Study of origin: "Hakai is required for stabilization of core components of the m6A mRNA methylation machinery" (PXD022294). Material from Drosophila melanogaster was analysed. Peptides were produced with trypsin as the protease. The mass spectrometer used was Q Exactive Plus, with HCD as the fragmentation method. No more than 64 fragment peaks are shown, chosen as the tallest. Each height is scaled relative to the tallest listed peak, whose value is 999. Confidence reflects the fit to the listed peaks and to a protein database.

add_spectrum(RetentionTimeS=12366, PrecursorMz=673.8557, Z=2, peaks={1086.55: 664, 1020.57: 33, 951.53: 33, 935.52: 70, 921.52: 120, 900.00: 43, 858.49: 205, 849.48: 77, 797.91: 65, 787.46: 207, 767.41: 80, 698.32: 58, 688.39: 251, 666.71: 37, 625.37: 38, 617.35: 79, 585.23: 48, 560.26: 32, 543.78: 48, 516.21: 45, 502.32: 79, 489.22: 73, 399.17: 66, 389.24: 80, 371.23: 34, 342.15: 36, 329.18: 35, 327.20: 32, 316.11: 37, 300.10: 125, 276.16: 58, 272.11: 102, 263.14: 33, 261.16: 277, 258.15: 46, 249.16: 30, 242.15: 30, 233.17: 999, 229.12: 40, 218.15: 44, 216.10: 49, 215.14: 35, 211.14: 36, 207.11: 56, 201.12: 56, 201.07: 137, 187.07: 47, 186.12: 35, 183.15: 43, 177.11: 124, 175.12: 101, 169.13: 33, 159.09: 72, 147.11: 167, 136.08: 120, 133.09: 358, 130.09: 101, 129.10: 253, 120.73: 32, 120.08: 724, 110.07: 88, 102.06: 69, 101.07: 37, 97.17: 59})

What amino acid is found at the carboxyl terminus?
Residue: lysine (K).

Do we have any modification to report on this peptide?
Yes (N-ethylmaleimide on C3).

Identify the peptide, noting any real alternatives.
FIC(+125.05)AVADILEK
Probability correct: 99%

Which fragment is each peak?
- immonium E, 102.06
- immonium F, 120.08
- y1-H2O, 129.10
- y1-NH3, 130.09
- y1, 147.11
- internal-AD, 187.07
- internal-DI-CO, 201.12
- internal-DI, 229.12
- a2, 233.17
- internal-AVA, 242.15
- y2-H2O, 258.15
- b2, 261.16
- internal-C(+125.05)A-CO, 272.11
- y2, 276.16
- internal-C(+125.05)A, 300.10
- internal-IC(+125.05), 342.15
- y3-H2O, 371.23
- y3, 389.24
- internal-C(+125.05)AV, 399.17
- b3, 489.22
- y4, 502.32
- y9++, 543.78
- b4, 560.26
- y5, 617.35
- y6, 688.39
- y7, 787.46
- y8, 858.49
- y9, 1086.55

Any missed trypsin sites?
Missed cleavages: none.